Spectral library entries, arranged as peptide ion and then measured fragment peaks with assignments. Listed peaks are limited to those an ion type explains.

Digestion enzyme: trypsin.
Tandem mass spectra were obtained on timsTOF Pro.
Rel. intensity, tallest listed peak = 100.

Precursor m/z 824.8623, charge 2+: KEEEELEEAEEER
304.161	1	y2
627.263	1	b5-H2O
633.282	2	y5
645.269	2	b5
758.357	2	b6
762.328	4	y6
815.854	3	parent-H2O++
887.400	1	b7
891.367	3	y7
1004.450	3	y8
1133.503	4	y9
1391.580	2	y11
1520.620	1	y12
1648.720	100	parent
Posterior probability: 0.99

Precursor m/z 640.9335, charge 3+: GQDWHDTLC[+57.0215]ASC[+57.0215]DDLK
260.199	10	y2
375.226	10	y3
391.091	26	internal C[+57.0215]DD
439.171	11	internal DWH
478.124	17	internal SC[+57.0215]DD
504.173	12	internal C[+57.0215]DDL
624.259	17	b5
636.264	10	b11++
650.284	34	y5
717.804	12	y12++
722.249	13	b6-NH3
737.311	100	y6
739.281	38	b6
808.351	93	y7
823.315	21	b7-NH3
840.325	55	b7
868.352	13	y14++
925.419	32	a8
935.394	17	b8-H2O
951.358	13	y8-NH3
953.418	30	b8
968.377	49	y8
Posterior probability: 0.99

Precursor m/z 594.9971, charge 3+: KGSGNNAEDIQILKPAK
315.206	13	y3
390.747	9	y7-NH3++
425.291	13	y4-H2O
437.191	10	b9++
443.304	10	y4
541.229	19	b6-NH3
556.379	20	y5
558.263	45	b6
612.273	21	b7-NH3
629.302	16	b7
669.466	37	y6
670.379	7	y12++
758.346	33	b8
780.503	60	y7-NH3
797.530	14	y7
873.366	100	b9
958.456	8	a10
969.434	7	b10-NH3
986.453	24	b10
1025.625	10	y9
1114.509	24	b11
Posterior probability: 0.99